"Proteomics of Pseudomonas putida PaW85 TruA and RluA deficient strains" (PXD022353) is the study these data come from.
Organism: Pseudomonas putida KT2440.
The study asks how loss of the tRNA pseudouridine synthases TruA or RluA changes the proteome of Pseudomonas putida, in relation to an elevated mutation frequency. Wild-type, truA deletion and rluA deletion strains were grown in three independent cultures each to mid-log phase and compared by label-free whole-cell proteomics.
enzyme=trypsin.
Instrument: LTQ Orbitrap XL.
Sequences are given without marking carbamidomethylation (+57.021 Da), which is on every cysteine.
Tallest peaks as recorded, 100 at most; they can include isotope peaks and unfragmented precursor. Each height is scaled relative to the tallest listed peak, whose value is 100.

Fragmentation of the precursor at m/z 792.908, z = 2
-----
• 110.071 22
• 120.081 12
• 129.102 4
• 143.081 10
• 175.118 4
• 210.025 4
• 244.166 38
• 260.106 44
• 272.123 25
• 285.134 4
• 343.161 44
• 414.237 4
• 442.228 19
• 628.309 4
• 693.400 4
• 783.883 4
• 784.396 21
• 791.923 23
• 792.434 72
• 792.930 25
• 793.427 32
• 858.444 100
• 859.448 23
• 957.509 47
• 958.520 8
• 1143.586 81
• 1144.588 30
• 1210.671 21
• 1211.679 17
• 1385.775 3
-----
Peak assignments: 175.12 [y1 +R], 858.44 [y8], 957.51 [y9 +V], 1143.59 [y10 +W], 143.08 [b2 +AA], 272.12 [b3 +E], 343.16 [b4 +A], 442.23 [b5 +V], 628.31 [b6 +W], 784.40 [b8 +VG], 414.24 [a5], 859.45 [y8 iso1], 958.52 [y9 iso1], 1144.59 [y10 iso1]
Proposed peptide: AAEAVWVGVDNQGLR
Reliability: 0.99
Runners-up: none in contention
Bonds covered: 8 of 14 | From protein: Imelysin-like domain-containing protein (PP_0909, Q88PE1) | Protein positions: 261-275 | Organism: Pseudomonas putida | Order not fixed by the main ion series: V9-L14